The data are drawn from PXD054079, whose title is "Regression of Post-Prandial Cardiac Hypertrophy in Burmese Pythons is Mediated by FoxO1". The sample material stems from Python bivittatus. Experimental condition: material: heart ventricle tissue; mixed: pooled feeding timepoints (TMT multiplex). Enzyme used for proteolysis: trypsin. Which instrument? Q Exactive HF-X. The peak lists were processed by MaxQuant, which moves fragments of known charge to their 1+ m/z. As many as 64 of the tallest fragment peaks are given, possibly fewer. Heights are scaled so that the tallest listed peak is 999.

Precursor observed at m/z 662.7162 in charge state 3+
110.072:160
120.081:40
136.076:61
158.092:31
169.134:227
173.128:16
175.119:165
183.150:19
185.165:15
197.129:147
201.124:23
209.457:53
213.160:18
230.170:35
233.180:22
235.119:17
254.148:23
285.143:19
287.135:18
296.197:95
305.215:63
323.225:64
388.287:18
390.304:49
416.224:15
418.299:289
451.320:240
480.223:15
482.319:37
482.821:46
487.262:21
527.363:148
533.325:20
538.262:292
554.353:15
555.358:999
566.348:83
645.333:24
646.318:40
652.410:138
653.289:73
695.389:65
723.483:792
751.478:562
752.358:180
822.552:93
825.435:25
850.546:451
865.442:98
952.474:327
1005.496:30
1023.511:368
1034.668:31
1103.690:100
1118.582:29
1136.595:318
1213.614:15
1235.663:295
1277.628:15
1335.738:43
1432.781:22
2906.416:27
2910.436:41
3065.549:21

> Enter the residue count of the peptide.
The peptide has 15 residues.

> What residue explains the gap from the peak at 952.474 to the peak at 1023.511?
The difference is 71.037, which corresponds to alanine (A), residue mass 71.037.

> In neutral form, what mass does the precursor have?
In daltons, 1985.127, from (m/z − 1.00728) × 3.

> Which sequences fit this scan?
1. [TMTpro]-LHPVVLASIVDSFER | near certain

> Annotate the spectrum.
110.072,Imm-H
120.081,Imm-F
158.092,y1-NH3
169.134,internal-PV-CO
173.128,internal-SI-CO
175.119,y1
185.165,internal-VL-CO
197.129,internal-PV
201.124,internal-SI
213.160,internal-VL
235.119,internal-HP
287.135,y2-NH3
296.197,internal-PVV
305.215,tag ion
390.304,a1
418.299,b1
482.319,b6^2
527.363,a2
538.262,y4
555.358,b2
652.410,b3
653.289,y5
723.483,a4
751.478,b4
752.358,y6
822.552,a5
850.546,b5
865.442,y7
952.474,y8
1005.496,y9-H2O
1023.511,y9
1034.668,b7
1103.690,b8-H2O
1118.582,y10-H2O
1136.595,y10
1235.663,y11